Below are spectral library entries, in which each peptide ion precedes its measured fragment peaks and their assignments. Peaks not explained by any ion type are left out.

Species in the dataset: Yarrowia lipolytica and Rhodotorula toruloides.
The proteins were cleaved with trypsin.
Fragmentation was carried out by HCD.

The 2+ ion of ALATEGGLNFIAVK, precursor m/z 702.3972
129.10 33 y1-H2O
130.09 34 y1-NH3
145.10 59 internal AT-CO
147.11 142 y1
155.08 43 internal AT-H2O
157.13 486 a2
173.09 101 internal AT
185.13 454 b2
203.10 61 internal TE-CO
231.10 79 internal TE
246.18 81 y2
256.16 225 b3
284.12 100 internal ATE-H2O
302.13 30 internal ATE
317.22 188 y3
339.20 76 b4-H2O
357.21 109 b4
375.20 30 internal LNF
430.30 69 y4
468.24 110 b5-H2O
486.26 43 b5
525.27 54 b6-H2O
574.82 58 y11(2+)
577.37 65 y5
601.33 144 y12-H2O(2+)
610.34 61 y12(2+)
657.87 58 y13-H2O(2+)
691.41 186 y6
693.39 147 precursor-H2O(2+)
804.49 90 y7
861.52 208 y8
918.54 999 y9
956.48 45 b10-H2O
974.48 29 b10
1029.57 48 y10-H2O
1047.58 547 y10
1148.63 485 y11
1201.65 48 y12-H2O
1219.67 424 y12
Reliability: 99%

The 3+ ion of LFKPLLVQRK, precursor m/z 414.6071
120.08 272 immonium F
129.10 670 y1-H2O
130.09 25 y1-NH3
183.15 150 internal PL-CO
199.18 286 internal LL-CO
211.14 162 internal PL
226.16 47 internal KP
227.18 115 internal LL
233.16 304 a2
261.16 47 b2
265.67 68 y4(2+)
276.17 181 internal FK
322.21 57 y5(2+)
324.23 37 internal PLL
339.24 34 internal KPL
376.91 31 y9(3+)
418.77 36 y7-NH3(2+)
427.28 827 y7(2+)
431.27 400 y3
452.32 54 internal KPLL
482.82 109 y8-NH3(2+)
491.33 572 y8(2+)
513.32 32 y4-NH3
530.34 502 y4
564.87 479 y9(2+)
571.40 48 a5
599.39 137 b5
643.43 338 y5
707.45 56 internal PLLVQR
712.48 139 b6
756.51 169 y6
853.56 999 y7
Reliability: 99%

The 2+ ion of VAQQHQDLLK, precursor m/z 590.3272
129.10 265 y1-H2O
130.09 239 y1-NH3
143.12 238 a2
147.11 616 y1
171.11 253 b2
200.10 91 internal AQ
257.12 96 internal QQ
260.20 235 y2
299.17 174 b3
373.28 189 y3
432.24 78 y7-H2O(2+)
488.31 135 y4
496.27 411 y8-H2O(2+)
496.76 556 y8-NH3(2+)
505.27 249 y8(2+)
532.28 97 y9-NH3(2+)
540.79 999 y9(2+)
564.29 137 b5
581.81 280 precursor-NH3(2+)
616.37 289 y5
692.35 111 b6
753.42 652 y6
807.37 389 b7
864.46 201 y7-NH3
881.48 407 y7
920.46 530 b8
1009.54 220 y8
1033.54 408 b9
1080.58 120 y9
Reliability: 99%

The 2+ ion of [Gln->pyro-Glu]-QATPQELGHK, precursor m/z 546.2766
110.07 41 immonium H
129.10 27 y1-H2O
130.09 20 y1-NH3
147.11 79 y1
155.08 16 a2
195.09 22 internal GH
226.12 94 internal PQ
256.13 23 a3
284.12 66 b3
284.17 34 y2
323.18 14 y3-H2O
341.19 112 y3
355.16 67 internal PQE
395.71 137 y7-H2O(2+)
396.21 35 y7-NH3(2+)
398.20 25 internal ATPQ
404.72 999 y7(2+)
446.24 32 y8-H2O(2+)
454.28 103 y4
455.24 128 y8(2+)
468.24 21 internal PQEL
509.23 22 b5
525.26 18 internal PQELG
537.27 155 precursor-H2O(2+)
537.77 41 precursor-NH3(2+)
565.31 48 y5-H2O
583.32 118 y5
620.27 16 b6-H2O
638.28 59 b6
662.32 34 internal PQELGH
694.35 31 y6-NH3
711.38 69 y6
808.43 360 y7
945.43 21 b9
Reliability: 99%